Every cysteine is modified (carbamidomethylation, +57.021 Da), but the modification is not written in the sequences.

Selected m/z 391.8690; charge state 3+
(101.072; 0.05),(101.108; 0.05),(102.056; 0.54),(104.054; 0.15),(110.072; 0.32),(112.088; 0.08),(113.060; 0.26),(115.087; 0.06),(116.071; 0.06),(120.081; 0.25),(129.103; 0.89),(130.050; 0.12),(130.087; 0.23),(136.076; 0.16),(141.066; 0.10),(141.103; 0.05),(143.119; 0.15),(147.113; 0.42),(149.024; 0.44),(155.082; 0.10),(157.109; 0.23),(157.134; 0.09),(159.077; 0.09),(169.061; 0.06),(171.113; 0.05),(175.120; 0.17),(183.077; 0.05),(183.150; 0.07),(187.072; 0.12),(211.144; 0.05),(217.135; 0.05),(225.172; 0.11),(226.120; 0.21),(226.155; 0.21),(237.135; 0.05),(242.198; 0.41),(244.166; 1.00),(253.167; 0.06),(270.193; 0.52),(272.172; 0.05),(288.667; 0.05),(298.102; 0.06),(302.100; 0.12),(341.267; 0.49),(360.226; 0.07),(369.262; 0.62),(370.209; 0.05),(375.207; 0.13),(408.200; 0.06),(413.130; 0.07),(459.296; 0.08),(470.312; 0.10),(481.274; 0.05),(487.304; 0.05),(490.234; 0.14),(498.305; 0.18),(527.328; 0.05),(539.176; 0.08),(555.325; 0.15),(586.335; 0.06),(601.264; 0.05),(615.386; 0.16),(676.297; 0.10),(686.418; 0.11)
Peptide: RIVEGEDMPK (99%)
Mods: none; Elemental formula: C49H84N14O17S; Share of listed intensity explained: 63%; Cleavages seen: 8 of 9; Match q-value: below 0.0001; From protein: ATP-dependent RNA helicase ded1 (drh-9, Q9P6U9); Taxon: Neurospora crassa; Measured neutral mass: 1172.585 Da
Peaks accounted for: 147.113 = y1, 244.166 = y2, 375.207 = y3, 490.234 = y4, 676.297 = y6, 270.193 = b2, 369.262 = b3, 498.305 = b4, 555.325 = b5, 129.103 = y1-H2O, 130.087 = y1-NH3, 226.155 = y2-H2O, 601.264 = y5-H2O, 253.167 = b2-NH3, 481.274 = b4-NH3, 242.198 = a2, 341.267 = a3, 470.312 = a4, 527.328 = a5, 159.077 = EG-CO internal, 169.061 = EG-H2O internal, 187.072 = EG internal, 302.100 = GED internal, 101.108 = imm. K, 102.056 = imm. E, 104.054 = imm. M, 112.088 = imm. R-NH3

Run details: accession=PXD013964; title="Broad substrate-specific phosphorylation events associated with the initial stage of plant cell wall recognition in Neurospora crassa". Material from Neurospora crassa was analysed. Sample details: strain: FGSC 2489; genotype: wild type; medium: Vogel's salts, pre-grown on 2% sucrose; treatment: D-xylose; dose: 2 mM; time: 2 minute. Protein digestion was performed with trypsin. Instrument for these spectra: Q Exactive.